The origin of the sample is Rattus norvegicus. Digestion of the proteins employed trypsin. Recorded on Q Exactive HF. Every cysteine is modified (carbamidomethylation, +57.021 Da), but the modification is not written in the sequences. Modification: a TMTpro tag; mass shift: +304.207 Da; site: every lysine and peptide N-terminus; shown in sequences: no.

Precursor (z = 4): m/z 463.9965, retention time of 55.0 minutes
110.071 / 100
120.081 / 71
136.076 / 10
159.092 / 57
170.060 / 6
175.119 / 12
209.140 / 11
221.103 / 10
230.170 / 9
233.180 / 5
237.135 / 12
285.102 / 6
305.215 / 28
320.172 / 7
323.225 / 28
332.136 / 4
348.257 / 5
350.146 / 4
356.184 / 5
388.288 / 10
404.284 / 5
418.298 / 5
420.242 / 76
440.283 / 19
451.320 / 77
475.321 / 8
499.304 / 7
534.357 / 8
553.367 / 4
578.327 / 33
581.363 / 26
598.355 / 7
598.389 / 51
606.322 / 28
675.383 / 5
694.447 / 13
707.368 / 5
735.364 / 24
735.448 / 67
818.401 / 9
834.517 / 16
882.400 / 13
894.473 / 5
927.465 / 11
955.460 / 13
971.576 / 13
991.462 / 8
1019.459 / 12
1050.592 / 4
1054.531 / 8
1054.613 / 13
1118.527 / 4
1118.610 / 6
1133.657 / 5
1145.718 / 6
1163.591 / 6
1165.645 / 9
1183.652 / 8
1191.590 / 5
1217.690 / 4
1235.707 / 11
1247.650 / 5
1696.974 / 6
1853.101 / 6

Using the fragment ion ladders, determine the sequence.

The neutral mass of the precursor (m/z 463.9965, 4+) is 1851.957 Da.

Reading from the C-terminal end, the y series starts at water plus a proton (19.018):
y1 451.320: +432.302 = K(+304.21)
y2 598.389: +147.069 = F
y3 735.448: +137.059 = H
y4 834.517: +99.069 = V
y5 971.576: +137.059 = H
y6 1118.610: +147.034 = M(+15.99)
y7 1247.650: +129.040 = E
Remainder from the last y ion to MH+: 605.31 = a gap consistent with D + W, after taking off the terminal +304.21

b ladder (N-terminus first), start = proton (1.007):
b1 420.242: +419.235 = D with the terminal +304.21
b2 606.322: +186.080 = W
b3 735.364: +129.042 = E
b4 882.400: +147.036 = M(+15.99)
b5 1019.459: +137.059 = H
b6 1118.527: +99.068 = V
From the end of the b ladder to the whole peptide (MH+, less water): 716.43 = an unassigned stretch

The matching peptide is DWEM[+15.9949]HVHFK; 1851.959 Da is its calculated mass.

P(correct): 99%
Peak annotations:
Imm-H	110.071
y1	451.320
b1	420.242
Imm-F	120.081
y3	735.448
Imm-W	159.092
y2	598.389
a2	578.327
b2	606.322
whole tag	305.215
y2-NH3	581.363
b3	735.364
y4	834.517
b4	882.400
y6-CH4SO	1054.613
b5-CH4SO	955.460
y5	971.576
b5	1019.459
internal-HV	237.135
internal-HV-CO	209.140
b4-CH4SO	818.401
b6-CH4SO	1054.531
y7-CH4SO	1183.652
a5	991.462
internal-M[+15.9949]H	285.102
y6	1118.610
a3	707.368
b7-CH4SO	1191.590
y7	1247.650
b6	1118.527